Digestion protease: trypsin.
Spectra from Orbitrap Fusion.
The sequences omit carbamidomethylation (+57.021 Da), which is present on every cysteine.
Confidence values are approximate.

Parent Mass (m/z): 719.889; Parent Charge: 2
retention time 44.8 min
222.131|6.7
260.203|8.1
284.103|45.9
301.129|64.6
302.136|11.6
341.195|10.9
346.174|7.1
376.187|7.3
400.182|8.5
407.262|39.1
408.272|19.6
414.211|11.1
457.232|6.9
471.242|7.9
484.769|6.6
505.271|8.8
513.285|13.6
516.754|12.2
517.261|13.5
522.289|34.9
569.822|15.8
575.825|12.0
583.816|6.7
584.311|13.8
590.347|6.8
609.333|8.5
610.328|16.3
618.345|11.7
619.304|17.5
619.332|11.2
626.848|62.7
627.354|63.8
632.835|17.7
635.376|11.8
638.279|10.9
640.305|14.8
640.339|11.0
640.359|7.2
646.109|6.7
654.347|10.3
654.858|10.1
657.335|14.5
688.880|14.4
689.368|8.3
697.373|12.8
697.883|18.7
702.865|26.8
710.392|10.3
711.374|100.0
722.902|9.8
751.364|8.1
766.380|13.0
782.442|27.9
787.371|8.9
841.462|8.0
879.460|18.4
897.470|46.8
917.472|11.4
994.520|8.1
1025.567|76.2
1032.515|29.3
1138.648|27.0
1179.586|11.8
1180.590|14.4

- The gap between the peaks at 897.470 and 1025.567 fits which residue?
  The spacing comes out at 128.097. That corresponds to lysine (K), residue mass 128.095.

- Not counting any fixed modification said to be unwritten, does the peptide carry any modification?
  No, none to report.

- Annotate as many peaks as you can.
  407.262 is y(3); 522.289 is y(4); 635.376 is y(5); 782.442 is y(6); 897.470 is y(7); 1025.567 is y(8); 513.285 is y(8)^2+; 1138.648 is y(9); 569.822 is y(9)^2+; 626.848 is y(10)^2+; 301.129 is b(2); 414.211 is b(3); 657.335 is b(5); 917.472 is b(7); 1032.515 is b(8); 516.754 is b(8)^2+; 1179.586 is b(9); 505.271 is y(4)-NH3; 618.345 is y(5)-NH3; 879.460 is y(7)-H2O; 284.103 is b(2)-NH3; 640.305 is b(5)-NH3; 787.371 is b(6)-NH3; 711.374 is precursor-NH3^2+; 376.187 is internal DFI; 627.354 is y(10)^2+ iso1; 1180.590 is b(9) iso1

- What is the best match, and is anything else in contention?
  1) WNIKDFIDFIK | 99%

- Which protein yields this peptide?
  Putative permease (NU08_3796, A0A444VUR6, Flavobacterium anhuiense), residues 787 to 797; number of other genes with the same peptide: 2.